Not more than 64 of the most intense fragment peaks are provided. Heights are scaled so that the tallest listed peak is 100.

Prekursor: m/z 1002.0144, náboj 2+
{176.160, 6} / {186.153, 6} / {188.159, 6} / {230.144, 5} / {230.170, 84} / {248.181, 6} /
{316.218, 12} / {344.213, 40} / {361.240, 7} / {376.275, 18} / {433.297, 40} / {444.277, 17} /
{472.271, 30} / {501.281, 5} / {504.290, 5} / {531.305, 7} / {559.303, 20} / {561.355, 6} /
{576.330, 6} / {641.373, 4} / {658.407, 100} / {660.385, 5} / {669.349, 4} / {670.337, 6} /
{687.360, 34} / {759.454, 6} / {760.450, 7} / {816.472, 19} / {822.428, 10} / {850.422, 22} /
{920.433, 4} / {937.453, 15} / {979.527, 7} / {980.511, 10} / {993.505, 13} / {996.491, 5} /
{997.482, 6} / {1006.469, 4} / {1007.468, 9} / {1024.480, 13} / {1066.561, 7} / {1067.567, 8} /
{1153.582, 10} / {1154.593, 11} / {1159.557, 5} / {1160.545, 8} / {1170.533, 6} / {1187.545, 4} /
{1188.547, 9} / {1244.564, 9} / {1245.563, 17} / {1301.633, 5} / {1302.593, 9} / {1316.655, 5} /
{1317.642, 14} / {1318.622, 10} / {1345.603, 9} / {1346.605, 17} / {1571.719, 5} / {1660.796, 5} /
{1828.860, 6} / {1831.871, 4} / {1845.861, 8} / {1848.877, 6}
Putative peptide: (+229.16)-NQSQYSSYGTPQGK(+229.16) 0.99
Formula: C81[13C]8H137N21[15N]2O29 | Precursor mass error: -1.0 ppm | Matched intensity: 73% | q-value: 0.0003 | Protein: Interleukin enhancer-binding factor 3 (Ilf3, Q9Z1X4) | Location: 761-774 | Taxon: Mus musculus | Precursor neutral mass: 2002.014 Da | Residues the ladder does not order: none
Fragment matches: y(4) (658.407); tag ion (230.170); b(1) (344.213); y(2) (433.297); b(4) (687.360); b(2) (472.271); b(5) (850.422); b(3) (559.303); y(6) (816.472); y(1) (376.275); a(2) (444.277); b(6) (937.453); b(7) (1024.480); prec-NH3^2+ (993.505); a(1) (316.218); a(5) (822.428); b(7)-NH3 (1007.468); b(9) (1244.564); b(10) (1345.603); y(8) M+1 (1067.567); y(7) (979.527); a(3) (531.305); y(8) (1066.561); b(8)-NH3 (1170.533); y(5) (759.454); y(3) (561.355); b(4)-NH3 (670.337); a(7) (996.491); y(10) (1316.655); a(8) (1159.557); y(4)-NH3 (641.373); b(4)-H2O (669.349); b(7)-H2O (1006.469); b(6)-NH3 (920.433); b(8) (1187.545)

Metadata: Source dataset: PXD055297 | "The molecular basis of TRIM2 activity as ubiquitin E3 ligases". Organisms in this study: Homo sapiens and Mus musculus. Sample conditions: method: TMT isobaric labelling, high pH reversed-phase fractionation, nanoLC-MS/MS DDA; fraction: fraction 10. The proteins underwent trypsin digestion. Ions fragmented via HCD.